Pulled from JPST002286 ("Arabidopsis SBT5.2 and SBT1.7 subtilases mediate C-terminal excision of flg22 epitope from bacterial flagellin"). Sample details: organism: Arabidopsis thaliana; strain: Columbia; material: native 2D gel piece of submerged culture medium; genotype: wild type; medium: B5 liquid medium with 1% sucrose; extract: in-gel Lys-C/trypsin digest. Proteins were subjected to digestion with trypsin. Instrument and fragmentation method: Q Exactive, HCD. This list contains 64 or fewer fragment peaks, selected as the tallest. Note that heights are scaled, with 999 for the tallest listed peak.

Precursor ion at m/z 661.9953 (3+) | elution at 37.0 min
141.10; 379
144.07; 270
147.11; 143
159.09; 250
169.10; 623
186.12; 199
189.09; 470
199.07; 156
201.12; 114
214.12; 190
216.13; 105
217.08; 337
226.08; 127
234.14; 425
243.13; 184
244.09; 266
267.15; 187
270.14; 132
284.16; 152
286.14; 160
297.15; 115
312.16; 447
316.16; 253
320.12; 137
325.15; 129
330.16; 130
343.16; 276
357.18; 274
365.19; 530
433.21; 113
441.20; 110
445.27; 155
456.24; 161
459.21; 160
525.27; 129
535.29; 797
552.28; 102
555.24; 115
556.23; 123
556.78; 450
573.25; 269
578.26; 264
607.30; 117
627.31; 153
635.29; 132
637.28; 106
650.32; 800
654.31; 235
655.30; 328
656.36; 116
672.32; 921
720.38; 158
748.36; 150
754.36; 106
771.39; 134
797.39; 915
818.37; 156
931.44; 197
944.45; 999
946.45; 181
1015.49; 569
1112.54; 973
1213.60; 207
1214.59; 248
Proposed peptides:
  DTIENVVTPAFFDGIMSK (99%)
Calculated monoisotopic mass: 1982.9659 Da
Bond coverage: 15 of 17
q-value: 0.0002
Measured neutral mass: 1982.964 Da
Interpreted peaks:
141.10; 379 = int PA-CO
144.07; 270 = unassigned
147.11; 143 = y1
159.09; 250 = unassigned
169.10; 623 = int PA
186.12; 199 = int NV-CO
189.09; 470 = a2
199.07; 156 = b2-H2O
201.12; 114 = int VT
214.12; 190 = int NV
216.13; 105 = y2-H2O
217.08; 337 = b2
226.08; 127 = int EN-H2O
234.14; 425 = y2
243.13; 184 = int IE
244.09; 266 = int EN
267.15; 187 = unassigned
270.14; 132 = int TPA
284.16; 152 = unassigned
286.14; 160 = int DGI
297.15; 115 = unassigned
312.16; 447 = b3-H2O
316.16; 253 = int PAF
320.12; 137 = int FDG
325.15; 129 = int ENV-H2O
330.16; 130 = b3
343.16; 276 = int ENV
357.18; 274 = int IEN
365.19; 530 = y3
433.21; 113 = int FDGI
441.20; 110 = b4-H2O
445.27; 155 = unassigned
456.24; 161 = int IENV
459.21; 160 = b4
525.27; 129 = unassigned
535.29; 797 = y5
552.28; 102 = unassigned
555.24; 115 = b5-H2O
556.23; 123 = unassigned
556.78; 450 = y10²⁺
573.25; 269 = b5
578.26; 264 = int PAFFD
607.30; 117 = y11²⁺
627.31; 153 = unassigned
635.29; 132 = int PAFFDG
637.28; 106 = unassigned
650.32; 800 = y6
654.31; 235 = b6-H2O
655.30; 328 = b6-NH3
656.36; 116 = unassigned
672.32; 921 = b6
720.38; 158 = unassigned
748.36; 150 = unassigned
754.36; 106 = b7-NH3
771.39; 134 = b7
797.39; 915 = y7
818.37; 156 = unassigned
931.44; 197 = unassigned
944.45; 999 = y8
946.45; 181 = unassigned
1015.49; 569 = y9
1112.54; 973 = y10
1213.60; 207 = unassigned
1214.59; 248 = unassigned